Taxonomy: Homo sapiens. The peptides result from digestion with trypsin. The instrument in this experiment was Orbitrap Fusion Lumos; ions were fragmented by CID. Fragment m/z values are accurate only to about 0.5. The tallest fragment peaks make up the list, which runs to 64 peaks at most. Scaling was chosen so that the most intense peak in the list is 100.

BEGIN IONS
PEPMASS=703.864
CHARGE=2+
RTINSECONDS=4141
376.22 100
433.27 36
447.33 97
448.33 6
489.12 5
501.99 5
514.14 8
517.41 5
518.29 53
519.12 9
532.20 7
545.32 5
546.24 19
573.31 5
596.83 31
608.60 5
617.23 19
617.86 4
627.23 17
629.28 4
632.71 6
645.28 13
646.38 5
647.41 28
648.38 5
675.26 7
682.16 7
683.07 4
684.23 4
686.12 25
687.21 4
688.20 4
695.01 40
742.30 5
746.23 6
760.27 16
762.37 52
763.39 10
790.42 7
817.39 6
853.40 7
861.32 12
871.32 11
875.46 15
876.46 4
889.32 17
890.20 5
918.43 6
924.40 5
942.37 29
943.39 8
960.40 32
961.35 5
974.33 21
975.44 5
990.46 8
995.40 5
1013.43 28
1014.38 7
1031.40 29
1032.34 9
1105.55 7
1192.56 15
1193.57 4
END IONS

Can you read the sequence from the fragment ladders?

The uncharged mass of the precursor at m/z 703.864 (2+) is 1405.713 Da.

The y-ion series, read from the C-terminus, with a start of 19.018 (water plus a proton):
y1 376.22: +357.20 = K(+229.16)
y2 447.33: +71.11 = A
y3 518.29: +70.96 = A
y4 647.41: +129.12 = E
y5 762.37: +114.96 = D
y6 875.46: +113.09 = L/I
y7 990.46: +115.00 = D
y8 1105.55: +115.09 = D
y9 1192.56: +87.01 = S
MH+ - last y ion: 214.16 = a gap, perhaps D + V, or L/I + T

b ions, from the N-terminus, starting at a proton (1.007):
b(n) 532.20: +531.19 = a gap (residues unknown)
b(n) 645.28: +113.08 = L/I
b(n) 760.27: +114.99 = D
b(n) 889.32: +129.05 = E
b(n) 960.40: +71.08 = A
b(n) 1031.40: +71.00 = A
MH+ minus water minus the last b ion: 357.31 = K(+229.16)

Reading, N- to C-terminus: <214.16>SDDLDEAAK[TMT6plex] (unresolved stretches are given as masses). L = Leu or Ile.

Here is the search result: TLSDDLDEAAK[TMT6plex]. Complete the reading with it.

214.16: TL, 214.132 by calculation
Calculated mass 1405.714 Da; observed 1405.713 Da.

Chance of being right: 99%
Peak annotations:
376.22 → y1
447.33 → y2
518.29 → y3
647.41 → y4
762.37 → y5
875.46 → y6
990.46 → y7
1105.55 → y8
1192.56 → y9
596.83 → y9 2+
532.20 → b5
645.28 → b6
760.27 → b7
889.32 → b8
960.40 → b9
1031.40 → b10
629.28 → y4-H2O
514.14 → b5-H2O
627.23 → b6-H2O
742.30 → b7-H2O
871.32 → b8-H2O
942.37 → b9-H2O
1013.43 → b10-H2O
617.23 → a6
861.32 → a8
695.01 → parent-H2O 2+
448.33 → y2 M+1
519.12 → y3 M+1
646.38 → b6 M+1
648.38 → y4 M+1
763.39 → y5 M+1
876.46 → y6 M+1
890.20 → b8 M+1
943.39 → b9-H2O M+1
961.35 → b9 M+1
1014.38 → b10-H2O M+1
1032.34 → b10 M+1
1193.57 → y9 M+1